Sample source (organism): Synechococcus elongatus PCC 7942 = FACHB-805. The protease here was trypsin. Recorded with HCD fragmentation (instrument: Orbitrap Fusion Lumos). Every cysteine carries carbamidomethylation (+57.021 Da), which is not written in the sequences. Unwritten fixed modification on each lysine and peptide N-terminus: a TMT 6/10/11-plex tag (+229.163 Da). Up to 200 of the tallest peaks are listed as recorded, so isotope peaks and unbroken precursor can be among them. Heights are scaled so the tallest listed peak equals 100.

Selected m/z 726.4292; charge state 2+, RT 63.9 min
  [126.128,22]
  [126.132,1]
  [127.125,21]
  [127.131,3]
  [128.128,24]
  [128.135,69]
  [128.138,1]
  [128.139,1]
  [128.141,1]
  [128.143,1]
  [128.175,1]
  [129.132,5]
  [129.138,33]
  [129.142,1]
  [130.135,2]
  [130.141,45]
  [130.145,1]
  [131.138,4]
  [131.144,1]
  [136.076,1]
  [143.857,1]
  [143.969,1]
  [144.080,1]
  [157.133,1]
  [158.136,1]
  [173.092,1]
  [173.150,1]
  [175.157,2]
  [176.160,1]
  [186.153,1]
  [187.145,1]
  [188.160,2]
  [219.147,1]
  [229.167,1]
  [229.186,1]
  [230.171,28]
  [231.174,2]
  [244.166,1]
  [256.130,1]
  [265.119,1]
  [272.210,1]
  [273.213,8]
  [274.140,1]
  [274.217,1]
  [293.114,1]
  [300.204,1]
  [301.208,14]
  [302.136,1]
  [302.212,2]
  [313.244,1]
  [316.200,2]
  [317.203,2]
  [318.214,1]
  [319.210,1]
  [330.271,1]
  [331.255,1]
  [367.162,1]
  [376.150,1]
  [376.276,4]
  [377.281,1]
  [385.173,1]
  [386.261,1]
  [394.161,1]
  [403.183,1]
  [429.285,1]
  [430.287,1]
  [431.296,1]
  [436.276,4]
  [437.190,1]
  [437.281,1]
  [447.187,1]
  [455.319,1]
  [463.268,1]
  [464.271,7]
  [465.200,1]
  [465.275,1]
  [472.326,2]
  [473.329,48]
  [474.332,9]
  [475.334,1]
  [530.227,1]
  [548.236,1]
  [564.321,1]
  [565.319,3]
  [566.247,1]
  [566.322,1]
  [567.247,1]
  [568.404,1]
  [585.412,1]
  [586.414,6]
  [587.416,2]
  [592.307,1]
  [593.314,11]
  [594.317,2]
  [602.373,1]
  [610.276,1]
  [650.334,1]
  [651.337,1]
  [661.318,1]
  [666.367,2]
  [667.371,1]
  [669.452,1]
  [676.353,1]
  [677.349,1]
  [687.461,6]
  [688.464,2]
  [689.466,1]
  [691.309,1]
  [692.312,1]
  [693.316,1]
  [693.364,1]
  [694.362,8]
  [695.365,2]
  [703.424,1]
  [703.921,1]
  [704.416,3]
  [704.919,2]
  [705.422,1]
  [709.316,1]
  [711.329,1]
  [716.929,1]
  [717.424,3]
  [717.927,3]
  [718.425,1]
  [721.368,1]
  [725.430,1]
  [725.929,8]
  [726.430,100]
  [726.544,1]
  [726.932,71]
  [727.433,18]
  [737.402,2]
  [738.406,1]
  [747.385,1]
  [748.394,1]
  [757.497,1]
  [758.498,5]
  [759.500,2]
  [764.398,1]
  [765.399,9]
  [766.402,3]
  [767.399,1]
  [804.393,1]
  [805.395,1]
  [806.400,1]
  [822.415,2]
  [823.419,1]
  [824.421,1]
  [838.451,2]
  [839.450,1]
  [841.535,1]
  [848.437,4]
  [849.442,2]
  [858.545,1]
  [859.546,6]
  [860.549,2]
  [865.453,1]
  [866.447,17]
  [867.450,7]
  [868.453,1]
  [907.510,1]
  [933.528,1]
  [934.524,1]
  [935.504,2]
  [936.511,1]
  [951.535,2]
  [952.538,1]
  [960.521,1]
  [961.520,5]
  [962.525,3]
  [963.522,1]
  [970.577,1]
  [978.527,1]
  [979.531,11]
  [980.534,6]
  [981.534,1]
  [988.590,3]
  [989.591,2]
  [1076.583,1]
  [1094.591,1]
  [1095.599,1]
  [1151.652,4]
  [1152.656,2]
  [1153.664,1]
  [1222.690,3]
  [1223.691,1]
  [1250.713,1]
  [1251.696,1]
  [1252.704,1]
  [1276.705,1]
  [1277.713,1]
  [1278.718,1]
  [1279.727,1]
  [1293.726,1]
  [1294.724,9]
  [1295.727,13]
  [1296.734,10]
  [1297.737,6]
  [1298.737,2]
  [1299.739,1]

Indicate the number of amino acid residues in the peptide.
The peptide has 9 residues.

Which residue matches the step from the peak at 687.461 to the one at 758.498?
Observed difference: 71.037. Matching residue: alanine (A). Residue mass: 71.037.

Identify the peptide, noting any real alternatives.
AYETATLPK (0.99)

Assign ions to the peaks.
126.128 is tag reporter; 126.132 is tag reporter; 127.125 is tag reporter; 127.131 is tag reporter; 128.128 is tag reporter; 128.135 is tag reporter; 128.138 is tag reporter; 128.139 is tag reporter; 128.141 is tag reporter; 129.132 is tag reporter; 129.138 is tag reporter; 129.142 is tag reporter; 130.135 is tag reporter; 130.141 is tag reporter; 130.145 is tag reporter; 131.138 is tag reporter; 131.144 is tag reporter; 136.076 is imm. Y; 173.092 is int. TA; 230.171 is cleaved tag; 231.174 is cleaved tag isotope; 256.130 is int. TAT-H2O; 265.119 is int. YE-CO; 273.213 is a_1; 274.140 is int. TAT; 274.217 is a_1 isotope; 293.114 is int. YE; 301.208 is b_1; 302.136 is int. ETA; 302.212 is b_1 isotope; 376.150 is int. YET-H2O; 376.276 is y_1; 377.281 is y_1 isotope; 394.161 is int. YET; 403.183 is int. ETAT; 436.276 is a_2; 437.281 is a_2 isotope; 455.319 is y_2-H2O; 464.271 is b_2; 465.200 is int. YETA; 465.275 is b_2 isotope; 473.329 is y_2; 474.332 is y_2 isotope; 475.334 is y_2 2nd isotope; 565.319 is a_3; 566.322 is a_3 isotope; 568.404 is y_3-H2O; 586.414 is y_3; 587.416 is y_3 isotope; 593.314 is b_3; 594.317 is b_3 isotope; 666.367 is a_4; 667.371 is a_4 isotope; 669.452 is y_4-H2O; 676.353 is b_4-H2O; 677.349 is b_4-H2O isotope; 687.461 is y_4; 688.464 is y_4 isotope; 689.466 is y_4 2nd isotope; 694.362 is b_4; 695.365 is b_4 isotope; 717.424 is parent-H2O++; 717.927 is parent-H2O++ isotope; 718.425 is parent-H2O++ 2nd isotope; 726.430 is parent++; 726.932 is parent++ isotope; 727.433 is parent++ 2nd isotope; 737.402 is a_5; 738.406 is a_5 isotope; 747.385 is b_5-H2O; 748.394 is b_5-H2O isotope; 758.498 is y_5; 759.500 is y_5 isotope; 765.399 is b_5; 766.402 is b_5 isotope; 767.399 is b_5 2nd isotope; 838.451 is a_6; 839.450 is a_6 isotope; 841.535 is y_6-H2O; 848.437 is b_6-H2O; 849.442 is b_6-H2O isotope; 859.546 is y_6; 860.549 is y_6 isotope; 866.447 is b_6; 867.450 is b_6 isotope; 868.453 is b_6 2nd isotope; 951.535 is a_7; 952.538 is a_7 isotope; 961.520 is b_7-H2O; 962.525 is b_7-H2O isotope; 963.522 is b_7-H2O 2nd isotope; 970.577 is y_7-H2O; 979.531 is b_7; 980.534 is b_7 isotope; 981.534 is b_7 2nd isotope; 988.590 is y_7; 989.591 is y_7 isotope; 1076.583 is b_8; 1151.652 is y_8; 1152.656 is y_8 isotope; 1153.664 is y_8 2nd isotope

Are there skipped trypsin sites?
Missed sites: 0.

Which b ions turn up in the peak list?
b1, b2, b3, b4, b5, b6, b7 and b8.